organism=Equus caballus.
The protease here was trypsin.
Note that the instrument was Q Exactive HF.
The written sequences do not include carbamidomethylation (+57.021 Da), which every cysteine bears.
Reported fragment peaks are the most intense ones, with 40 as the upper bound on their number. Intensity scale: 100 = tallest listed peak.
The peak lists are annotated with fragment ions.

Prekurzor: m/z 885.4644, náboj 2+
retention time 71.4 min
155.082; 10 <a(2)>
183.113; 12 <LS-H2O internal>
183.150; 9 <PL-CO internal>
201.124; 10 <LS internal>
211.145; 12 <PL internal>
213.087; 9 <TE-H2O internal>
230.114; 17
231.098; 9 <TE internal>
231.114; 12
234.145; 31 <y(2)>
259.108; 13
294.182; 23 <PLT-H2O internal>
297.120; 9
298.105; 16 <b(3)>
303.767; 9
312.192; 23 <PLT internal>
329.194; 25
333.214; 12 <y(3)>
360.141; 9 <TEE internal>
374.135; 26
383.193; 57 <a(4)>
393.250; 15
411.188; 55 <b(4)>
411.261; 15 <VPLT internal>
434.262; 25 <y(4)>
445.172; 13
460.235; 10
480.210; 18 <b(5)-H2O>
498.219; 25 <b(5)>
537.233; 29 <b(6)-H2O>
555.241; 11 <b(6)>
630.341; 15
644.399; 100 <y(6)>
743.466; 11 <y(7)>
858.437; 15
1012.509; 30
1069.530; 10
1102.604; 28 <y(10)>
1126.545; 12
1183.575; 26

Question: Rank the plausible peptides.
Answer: (pyro)-QADLSGITEEVPLTVSK
How sure: 0.99
Also possible: none

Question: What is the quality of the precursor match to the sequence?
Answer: Error in ppm: +2.7 (calculated m/z 885.4620).

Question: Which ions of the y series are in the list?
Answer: y2, y3, y4, y6, y7 and y10.

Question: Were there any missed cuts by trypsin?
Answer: It has none.